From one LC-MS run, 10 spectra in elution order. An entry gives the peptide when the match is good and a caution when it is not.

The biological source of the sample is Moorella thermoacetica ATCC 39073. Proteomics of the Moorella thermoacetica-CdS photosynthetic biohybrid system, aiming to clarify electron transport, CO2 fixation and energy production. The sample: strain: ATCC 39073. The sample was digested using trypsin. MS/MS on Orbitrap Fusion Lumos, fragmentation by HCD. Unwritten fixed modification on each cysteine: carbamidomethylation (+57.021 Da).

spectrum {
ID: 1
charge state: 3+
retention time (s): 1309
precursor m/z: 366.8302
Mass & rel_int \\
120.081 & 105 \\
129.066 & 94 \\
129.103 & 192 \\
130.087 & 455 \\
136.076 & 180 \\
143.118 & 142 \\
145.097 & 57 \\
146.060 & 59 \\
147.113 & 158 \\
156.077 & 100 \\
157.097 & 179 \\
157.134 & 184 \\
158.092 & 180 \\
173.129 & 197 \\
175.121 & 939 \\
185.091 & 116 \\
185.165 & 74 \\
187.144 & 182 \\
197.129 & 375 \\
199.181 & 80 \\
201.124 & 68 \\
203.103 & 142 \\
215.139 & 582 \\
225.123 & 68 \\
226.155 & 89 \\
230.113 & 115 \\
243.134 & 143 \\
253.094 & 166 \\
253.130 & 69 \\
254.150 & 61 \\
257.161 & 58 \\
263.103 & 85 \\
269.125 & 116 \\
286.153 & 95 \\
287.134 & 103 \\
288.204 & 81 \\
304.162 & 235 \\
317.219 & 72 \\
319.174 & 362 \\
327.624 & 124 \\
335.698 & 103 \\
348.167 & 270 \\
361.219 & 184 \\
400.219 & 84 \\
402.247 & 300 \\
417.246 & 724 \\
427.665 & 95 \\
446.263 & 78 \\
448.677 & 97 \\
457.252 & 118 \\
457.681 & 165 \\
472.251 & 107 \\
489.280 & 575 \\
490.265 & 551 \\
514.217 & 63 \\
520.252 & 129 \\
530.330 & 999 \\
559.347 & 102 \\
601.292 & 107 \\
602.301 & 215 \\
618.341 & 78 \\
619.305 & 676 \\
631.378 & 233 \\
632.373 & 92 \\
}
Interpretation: ALSNEEIER plus a calcium ion in place of two protons (+37.947 Da), site not determined
Match confidence: fairly high
Taxon: Moorella thermoacetica
What each peak is: y1 (175.121), y2 (304.162), y3 (417.246), y7++ (457.681), y1-NH3 (158.092), y2-H2O (286.153), y2-NH3 (287.134), y3-NH3 (400.219), y7-H2O++ (448.677), b3-H2O (254.150), a2 (157.134)

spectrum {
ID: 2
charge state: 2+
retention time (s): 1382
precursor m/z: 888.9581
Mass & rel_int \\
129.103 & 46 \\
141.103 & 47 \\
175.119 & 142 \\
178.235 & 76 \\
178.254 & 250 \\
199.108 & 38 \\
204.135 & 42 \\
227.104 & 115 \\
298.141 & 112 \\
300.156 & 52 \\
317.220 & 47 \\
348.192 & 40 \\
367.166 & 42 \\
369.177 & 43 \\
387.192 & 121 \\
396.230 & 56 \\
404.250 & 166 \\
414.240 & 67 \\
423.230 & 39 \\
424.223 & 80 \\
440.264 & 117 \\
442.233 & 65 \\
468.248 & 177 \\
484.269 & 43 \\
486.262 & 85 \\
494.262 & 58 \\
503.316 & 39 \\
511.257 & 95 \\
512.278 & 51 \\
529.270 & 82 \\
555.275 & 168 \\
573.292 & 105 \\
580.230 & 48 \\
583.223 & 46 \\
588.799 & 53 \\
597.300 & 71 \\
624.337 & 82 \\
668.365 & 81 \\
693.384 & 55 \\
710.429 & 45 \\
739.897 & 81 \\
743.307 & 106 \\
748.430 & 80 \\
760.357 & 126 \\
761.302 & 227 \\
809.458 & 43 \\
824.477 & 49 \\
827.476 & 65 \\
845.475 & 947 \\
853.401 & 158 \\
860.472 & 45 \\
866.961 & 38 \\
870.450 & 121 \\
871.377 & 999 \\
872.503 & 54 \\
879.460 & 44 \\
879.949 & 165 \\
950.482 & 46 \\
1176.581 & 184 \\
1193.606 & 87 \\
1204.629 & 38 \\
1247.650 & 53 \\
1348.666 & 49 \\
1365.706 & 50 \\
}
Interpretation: APELTAPEQENRPAPR isolated at M+1
Match confidence: fairly high
PTMs: none
Explained intensity: 21%
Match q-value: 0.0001
What each peak is: y1 (175.119), y4 (440.264), y10 (1193.606), y10++ (597.300), y12 (1365.706), y13++ (739.897), b3 (298.141), b5 (512.278), y4-NH3 (423.230), y6-NH3 (693.384), y8-NH3 (950.482), y10-NH3 (1176.581), y10-NH3++ (588.799), y12-NH3 (1348.666), b5-H2O (494.262), a2 (141.103), precursor-H2O++ (879.460), precursor-NH3++ (879.949)

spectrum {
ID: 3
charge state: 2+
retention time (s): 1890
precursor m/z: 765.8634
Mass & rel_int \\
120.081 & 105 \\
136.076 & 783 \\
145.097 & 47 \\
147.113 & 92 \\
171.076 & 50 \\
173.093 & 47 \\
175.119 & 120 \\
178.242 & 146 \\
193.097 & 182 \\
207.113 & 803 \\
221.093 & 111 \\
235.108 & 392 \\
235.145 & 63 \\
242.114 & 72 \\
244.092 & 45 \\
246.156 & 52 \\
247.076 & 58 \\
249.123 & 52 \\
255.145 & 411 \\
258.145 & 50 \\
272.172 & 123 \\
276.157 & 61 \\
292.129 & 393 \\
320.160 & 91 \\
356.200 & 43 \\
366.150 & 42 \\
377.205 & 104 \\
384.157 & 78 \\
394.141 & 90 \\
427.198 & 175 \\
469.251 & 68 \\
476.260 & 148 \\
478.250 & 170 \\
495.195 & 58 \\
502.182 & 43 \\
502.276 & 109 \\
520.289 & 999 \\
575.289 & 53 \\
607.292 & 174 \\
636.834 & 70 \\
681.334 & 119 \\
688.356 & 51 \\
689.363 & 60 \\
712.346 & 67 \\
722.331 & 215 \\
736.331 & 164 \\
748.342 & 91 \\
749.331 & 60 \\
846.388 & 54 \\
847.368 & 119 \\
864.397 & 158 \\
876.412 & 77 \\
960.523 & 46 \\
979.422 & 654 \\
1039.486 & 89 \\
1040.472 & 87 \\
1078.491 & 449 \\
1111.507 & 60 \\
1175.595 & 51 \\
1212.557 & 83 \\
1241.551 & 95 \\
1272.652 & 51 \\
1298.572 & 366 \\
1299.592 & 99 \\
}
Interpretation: TAFTAYYHSQGQR isolated at M+1
Match confidence: very low
What each peak is: y1 (175.119), y5 (575.289), y6 (712.346), b2 (173.093), b3 (320.160), a2 (145.097), F immonium (120.081), Y immonium (136.076)

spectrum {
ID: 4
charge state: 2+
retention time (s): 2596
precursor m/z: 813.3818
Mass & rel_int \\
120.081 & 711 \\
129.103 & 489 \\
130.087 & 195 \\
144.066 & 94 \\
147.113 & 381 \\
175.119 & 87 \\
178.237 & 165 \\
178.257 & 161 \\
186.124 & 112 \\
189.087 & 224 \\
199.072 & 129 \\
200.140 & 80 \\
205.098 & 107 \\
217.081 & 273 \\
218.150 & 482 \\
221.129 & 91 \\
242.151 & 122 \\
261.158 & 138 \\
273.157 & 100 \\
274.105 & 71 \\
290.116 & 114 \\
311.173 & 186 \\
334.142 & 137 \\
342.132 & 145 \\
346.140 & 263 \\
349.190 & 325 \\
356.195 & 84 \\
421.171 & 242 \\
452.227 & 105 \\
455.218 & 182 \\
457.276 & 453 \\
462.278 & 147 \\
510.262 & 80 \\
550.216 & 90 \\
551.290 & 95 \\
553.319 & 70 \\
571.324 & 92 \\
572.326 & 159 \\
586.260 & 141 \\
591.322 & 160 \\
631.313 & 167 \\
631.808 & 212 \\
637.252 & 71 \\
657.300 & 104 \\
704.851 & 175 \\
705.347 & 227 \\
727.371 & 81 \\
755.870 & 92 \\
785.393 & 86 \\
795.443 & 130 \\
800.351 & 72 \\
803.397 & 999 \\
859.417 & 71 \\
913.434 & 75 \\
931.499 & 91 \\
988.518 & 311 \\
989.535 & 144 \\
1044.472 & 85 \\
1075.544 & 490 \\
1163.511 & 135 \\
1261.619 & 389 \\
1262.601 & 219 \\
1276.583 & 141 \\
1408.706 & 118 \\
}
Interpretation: DTFGESGKPDELMAK isolated at M+1
Match confidence: high
PTMs: none
Explained intensity: 71%
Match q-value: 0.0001
What each peak is: y1 (147.113), y2 (218.150), y3 (349.190), y4 (462.278), y5 (591.322), y7 (803.397), y8 (931.499), y9 (988.518), y10 (1075.544), y12 (1261.619), y12++ (631.313), y13 (1408.706), y13++ (704.851), b2 (217.081), b4 (421.171), b5 (550.216), b6 (637.252), b11 (1163.511), b12 (1276.583), y1-H2O (129.103), y1-NH3 (130.087), y2-H2O (200.140), y7-H2O (785.393), b2-H2O (199.072), b3-H2O (346.140), a2 (189.087), int. GK (186.124), int. FG (205.098), int. SGK (273.157), int. GES (274.105), int. FGE (334.142), int. PDE (342.132), int. PDEL (455.218), int. PDELM (586.260), int. PDELMA (657.300), F immonium (120.081), y13++ isotope (705.347)

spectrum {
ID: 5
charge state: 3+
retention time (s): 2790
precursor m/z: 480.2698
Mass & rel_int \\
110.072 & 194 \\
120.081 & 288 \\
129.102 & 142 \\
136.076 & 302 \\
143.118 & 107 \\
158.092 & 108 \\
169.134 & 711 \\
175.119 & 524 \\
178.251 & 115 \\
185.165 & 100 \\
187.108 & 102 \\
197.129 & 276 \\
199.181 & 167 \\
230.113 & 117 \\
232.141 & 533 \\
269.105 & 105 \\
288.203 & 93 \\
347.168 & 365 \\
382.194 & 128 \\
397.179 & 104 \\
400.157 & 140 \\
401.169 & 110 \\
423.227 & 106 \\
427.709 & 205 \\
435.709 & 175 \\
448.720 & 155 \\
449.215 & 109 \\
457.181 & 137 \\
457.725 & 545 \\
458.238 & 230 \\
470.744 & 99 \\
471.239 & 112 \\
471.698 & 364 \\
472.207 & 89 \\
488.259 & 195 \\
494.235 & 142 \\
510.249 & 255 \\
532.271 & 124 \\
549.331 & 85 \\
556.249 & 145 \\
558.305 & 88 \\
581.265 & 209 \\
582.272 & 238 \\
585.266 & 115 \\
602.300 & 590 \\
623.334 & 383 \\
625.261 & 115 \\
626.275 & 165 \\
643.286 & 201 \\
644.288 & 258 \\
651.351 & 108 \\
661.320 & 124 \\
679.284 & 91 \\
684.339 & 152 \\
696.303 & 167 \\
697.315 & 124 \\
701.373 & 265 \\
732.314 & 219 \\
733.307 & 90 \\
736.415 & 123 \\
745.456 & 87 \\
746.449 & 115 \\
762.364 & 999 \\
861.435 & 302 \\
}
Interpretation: MHLQLLVNGQQR isolated at M+2
Match confidence: high
PTMs: none
Explained intensity: 24%
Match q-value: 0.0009
What each peak is: y1 (175.119), y4 (488.259), y5 (602.300), y6 (701.373), b2 (269.105), b3 (382.194), b4 (510.249), b5 (623.334), b6 (736.415), y1-NH3 (158.092), y4-NH3 (471.239), y5-NH3 (585.266), y6-NH3 (684.339), H immonium (110.072)

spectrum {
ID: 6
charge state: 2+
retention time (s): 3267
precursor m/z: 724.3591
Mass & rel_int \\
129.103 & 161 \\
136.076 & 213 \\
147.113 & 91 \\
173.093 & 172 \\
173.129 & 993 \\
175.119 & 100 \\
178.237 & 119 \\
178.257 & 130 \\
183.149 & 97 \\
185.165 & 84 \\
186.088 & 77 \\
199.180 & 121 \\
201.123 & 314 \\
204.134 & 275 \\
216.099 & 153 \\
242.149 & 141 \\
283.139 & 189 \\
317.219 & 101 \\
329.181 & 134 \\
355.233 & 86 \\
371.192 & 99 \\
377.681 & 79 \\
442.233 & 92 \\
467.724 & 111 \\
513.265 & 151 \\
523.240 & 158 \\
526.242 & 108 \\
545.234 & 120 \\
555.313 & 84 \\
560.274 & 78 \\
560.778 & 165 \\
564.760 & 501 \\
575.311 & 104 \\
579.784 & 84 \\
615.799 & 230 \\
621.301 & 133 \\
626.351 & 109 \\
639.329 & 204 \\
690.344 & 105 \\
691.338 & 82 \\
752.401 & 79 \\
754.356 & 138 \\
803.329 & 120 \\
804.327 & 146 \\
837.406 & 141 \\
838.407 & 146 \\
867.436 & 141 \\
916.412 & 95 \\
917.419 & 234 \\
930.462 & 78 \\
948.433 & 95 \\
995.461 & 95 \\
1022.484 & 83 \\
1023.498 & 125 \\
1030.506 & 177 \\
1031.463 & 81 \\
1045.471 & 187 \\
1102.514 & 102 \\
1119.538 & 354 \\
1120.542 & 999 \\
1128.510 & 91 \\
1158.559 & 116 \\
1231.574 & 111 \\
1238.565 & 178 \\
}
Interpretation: SIQPGQFDQ[Deamidated]EIGK
Match confidence: fairly high
PTMs: deamidation on Q9
Explained intensity: 36%
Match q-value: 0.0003
Taxon: Moorella thermoacetica
What each peak is: y1 (147.113), y2 (204.134), y3 (317.219), y5 (575.311), y6 (690.344), y7 (837.406), y9 (1022.484), y10 (1119.538), y10++ (560.274), b2 (201.123), b3 (329.181), y1-H2O (129.103), y8-NH3 (948.433), y10-NH3 (1102.514), y11-NH3++ (615.799), a2 (173.129), int. QPG (283.139), int. PGQFD (545.234), y7 isotope (838.407)

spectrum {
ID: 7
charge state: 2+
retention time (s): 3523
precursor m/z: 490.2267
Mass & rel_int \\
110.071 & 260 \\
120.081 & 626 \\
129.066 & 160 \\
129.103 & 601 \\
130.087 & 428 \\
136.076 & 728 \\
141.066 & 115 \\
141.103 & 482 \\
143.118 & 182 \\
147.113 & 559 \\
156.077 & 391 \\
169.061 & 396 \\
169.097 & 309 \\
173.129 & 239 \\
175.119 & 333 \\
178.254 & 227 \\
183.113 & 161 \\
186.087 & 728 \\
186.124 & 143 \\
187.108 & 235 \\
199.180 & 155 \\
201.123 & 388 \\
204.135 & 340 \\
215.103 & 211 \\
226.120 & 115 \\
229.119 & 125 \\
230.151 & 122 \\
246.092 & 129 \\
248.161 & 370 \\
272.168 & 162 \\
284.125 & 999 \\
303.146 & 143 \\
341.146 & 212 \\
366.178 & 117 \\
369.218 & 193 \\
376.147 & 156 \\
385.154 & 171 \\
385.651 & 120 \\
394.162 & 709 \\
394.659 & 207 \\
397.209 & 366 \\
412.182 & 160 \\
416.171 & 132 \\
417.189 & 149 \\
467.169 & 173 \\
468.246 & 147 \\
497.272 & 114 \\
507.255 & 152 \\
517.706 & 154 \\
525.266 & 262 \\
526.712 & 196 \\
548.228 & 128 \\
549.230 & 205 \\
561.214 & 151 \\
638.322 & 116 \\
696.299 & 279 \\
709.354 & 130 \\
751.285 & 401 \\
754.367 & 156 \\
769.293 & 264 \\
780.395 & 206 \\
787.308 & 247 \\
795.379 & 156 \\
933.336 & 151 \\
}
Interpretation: GQVFMNFH
Match confidence: medium
What each peak is: y1 (156.077), y2 (303.146), y3 (417.189), y4 (548.228), b2 (186.087), b2-NH3 (169.061), H immonium (110.071), F immonium (120.081)

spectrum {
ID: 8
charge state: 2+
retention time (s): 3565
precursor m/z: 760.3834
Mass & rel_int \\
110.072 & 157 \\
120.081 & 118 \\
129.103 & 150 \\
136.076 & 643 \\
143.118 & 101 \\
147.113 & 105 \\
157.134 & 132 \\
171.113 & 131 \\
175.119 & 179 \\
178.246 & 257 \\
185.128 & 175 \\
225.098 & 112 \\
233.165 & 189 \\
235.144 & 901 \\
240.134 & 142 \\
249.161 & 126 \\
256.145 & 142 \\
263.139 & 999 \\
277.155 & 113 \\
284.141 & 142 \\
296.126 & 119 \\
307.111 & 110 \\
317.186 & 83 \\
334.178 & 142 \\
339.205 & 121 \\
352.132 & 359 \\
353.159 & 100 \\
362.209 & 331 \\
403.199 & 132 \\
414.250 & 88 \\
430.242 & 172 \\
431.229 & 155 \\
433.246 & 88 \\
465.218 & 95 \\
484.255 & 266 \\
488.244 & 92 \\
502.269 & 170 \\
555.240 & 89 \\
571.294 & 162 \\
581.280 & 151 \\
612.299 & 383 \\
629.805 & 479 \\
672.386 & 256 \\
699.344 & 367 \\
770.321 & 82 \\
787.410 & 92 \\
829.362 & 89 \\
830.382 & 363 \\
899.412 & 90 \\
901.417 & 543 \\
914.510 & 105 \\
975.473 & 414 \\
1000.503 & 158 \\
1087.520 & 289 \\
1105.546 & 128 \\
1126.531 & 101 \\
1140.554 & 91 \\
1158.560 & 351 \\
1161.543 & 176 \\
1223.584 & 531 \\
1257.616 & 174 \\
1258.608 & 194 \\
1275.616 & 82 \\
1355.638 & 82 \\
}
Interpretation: FLPWGMDGGKPGTR isolated at M+1
Match confidence: high
PTMs: none
Explained intensity: 23%
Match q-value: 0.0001
What each peak is: y1 (175.119), y4 (430.242), y7 (672.386), y8 (787.410), y10 (975.473), y10++ (488.244), y11 (1161.543), y11++ (581.280), y12 (1258.608), y12++ (629.805), y9-NH3 (901.417), b7-H2O (829.362), a2 (233.165), F immonium (120.081)

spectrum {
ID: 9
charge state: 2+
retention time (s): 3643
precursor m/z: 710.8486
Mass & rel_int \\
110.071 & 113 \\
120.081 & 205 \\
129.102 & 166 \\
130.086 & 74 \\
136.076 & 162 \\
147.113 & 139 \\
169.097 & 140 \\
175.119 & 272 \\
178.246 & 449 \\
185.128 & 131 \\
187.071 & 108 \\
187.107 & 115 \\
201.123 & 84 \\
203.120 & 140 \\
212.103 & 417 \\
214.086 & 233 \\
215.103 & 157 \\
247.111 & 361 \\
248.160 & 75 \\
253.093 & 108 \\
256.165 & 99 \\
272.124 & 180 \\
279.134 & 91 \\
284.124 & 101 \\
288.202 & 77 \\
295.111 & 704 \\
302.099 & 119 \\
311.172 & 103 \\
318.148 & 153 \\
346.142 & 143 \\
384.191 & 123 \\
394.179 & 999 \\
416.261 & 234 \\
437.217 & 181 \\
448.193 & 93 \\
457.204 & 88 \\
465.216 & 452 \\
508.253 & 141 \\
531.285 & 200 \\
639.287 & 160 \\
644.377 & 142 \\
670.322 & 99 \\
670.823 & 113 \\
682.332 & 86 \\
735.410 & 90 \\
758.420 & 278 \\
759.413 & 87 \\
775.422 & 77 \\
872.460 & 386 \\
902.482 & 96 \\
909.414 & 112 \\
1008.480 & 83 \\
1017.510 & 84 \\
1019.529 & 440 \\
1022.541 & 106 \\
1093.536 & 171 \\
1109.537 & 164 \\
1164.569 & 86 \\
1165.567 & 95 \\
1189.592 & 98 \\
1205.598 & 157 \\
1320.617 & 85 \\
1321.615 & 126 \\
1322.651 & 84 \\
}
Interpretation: VN[Deamidated]GEFNDLDQIR
Match confidence: fairly high
PTMs: deamidation on N2
Explained intensity: 17%
Taxon: Neomoorella thermoacetica
What each peak is: y1 (175.119), y2 (288.202), y3 (416.261), y4 (531.285), y5 (644.377), y6 (759.413), y7++ (437.217), y11 (1321.615), b2 (215.103), b3 (272.124), a2 (187.107), F immonium (120.081)

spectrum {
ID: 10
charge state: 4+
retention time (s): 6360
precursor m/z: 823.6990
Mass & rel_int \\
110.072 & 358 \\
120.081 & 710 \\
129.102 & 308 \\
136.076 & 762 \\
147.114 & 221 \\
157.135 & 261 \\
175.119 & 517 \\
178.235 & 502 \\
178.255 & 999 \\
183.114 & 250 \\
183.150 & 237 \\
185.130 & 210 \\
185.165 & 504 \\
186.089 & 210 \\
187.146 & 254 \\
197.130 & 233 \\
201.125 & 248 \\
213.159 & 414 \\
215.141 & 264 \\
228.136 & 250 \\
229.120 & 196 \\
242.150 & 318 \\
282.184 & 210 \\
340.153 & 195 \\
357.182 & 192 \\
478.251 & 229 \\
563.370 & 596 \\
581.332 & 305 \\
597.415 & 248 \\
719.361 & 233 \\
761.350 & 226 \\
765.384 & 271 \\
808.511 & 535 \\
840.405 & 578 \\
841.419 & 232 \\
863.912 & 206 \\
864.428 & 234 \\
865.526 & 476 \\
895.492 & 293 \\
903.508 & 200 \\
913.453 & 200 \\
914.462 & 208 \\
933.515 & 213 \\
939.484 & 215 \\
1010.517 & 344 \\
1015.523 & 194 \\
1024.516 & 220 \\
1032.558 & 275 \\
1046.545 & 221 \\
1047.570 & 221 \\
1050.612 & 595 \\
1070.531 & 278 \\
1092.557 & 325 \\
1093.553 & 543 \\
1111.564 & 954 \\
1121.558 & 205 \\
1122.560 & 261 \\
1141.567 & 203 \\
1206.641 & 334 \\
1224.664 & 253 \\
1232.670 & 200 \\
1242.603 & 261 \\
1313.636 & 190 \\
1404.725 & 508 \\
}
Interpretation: RPVPIPGSEYDM[Oxidation]AVDTVVIAIGQGPNPLVLR isolated at M+2
Match confidence: low
What each peak is: y1 (175.119), y5 (597.415), y7 (808.511), y8 (865.526), y10 (1050.612), b5 (563.370), b5++ (282.184), b9 (933.515), b16-H2O++ (863.912), b17-H2O++ (913.453), b21-H2O++ (1111.564), int. AIG (242.150), Y immonium (136.076)